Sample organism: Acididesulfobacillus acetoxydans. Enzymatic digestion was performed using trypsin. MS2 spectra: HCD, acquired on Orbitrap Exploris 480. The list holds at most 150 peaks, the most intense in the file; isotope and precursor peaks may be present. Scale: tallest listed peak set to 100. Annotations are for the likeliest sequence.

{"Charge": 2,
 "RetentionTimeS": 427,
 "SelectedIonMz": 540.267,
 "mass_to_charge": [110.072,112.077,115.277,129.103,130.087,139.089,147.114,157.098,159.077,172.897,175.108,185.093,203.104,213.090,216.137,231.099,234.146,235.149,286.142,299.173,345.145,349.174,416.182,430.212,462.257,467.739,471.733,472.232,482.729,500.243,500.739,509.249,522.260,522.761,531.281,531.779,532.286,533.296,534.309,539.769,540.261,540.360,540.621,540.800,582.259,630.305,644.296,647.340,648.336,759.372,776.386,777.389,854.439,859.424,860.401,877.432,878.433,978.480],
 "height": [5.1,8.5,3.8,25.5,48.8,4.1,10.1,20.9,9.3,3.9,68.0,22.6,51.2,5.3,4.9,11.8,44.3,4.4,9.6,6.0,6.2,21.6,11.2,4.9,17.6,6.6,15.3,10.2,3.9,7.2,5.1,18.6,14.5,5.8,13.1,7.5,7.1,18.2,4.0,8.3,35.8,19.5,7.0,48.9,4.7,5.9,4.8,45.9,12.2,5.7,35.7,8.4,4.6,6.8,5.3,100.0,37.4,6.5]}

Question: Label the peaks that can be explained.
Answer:
147.114 → y1
234.146 → y2
349.174 → y3
462.257 → y4
533.296 → y5
647.340 → y6
776.386 → y7
877.432 → y8
978.480 → y9
203.104 → b2
129.103 → y1-H2O
130.087 → y1-NH3
216.137 → y2-H2O
859.424 → y8-H2O
860.401 → y8-NH3
430.212 → y8-H2O^2
185.093 → b2-H2O
286.142 → b3-H2O
175.108 → a2
213.090 → int TE-H2O
231.099 → int TE
299.173 → int NAL
345.145 → int TEN
416.182 → int TENA
235.149 → y2 M+1
777.389 → y7 M+1
878.433 → y8 M+1

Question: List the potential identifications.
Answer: TTTENALDSK 99%

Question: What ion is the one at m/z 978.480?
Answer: m/z: 978.480 | Ion: y9 | Description: the last 9 residues (TTENALDSK), charge 1+

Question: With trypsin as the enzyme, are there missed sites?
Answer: None were missed.

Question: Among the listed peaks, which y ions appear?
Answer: y1, y2, y3, y4, y5, y6, y7, y8 and y9.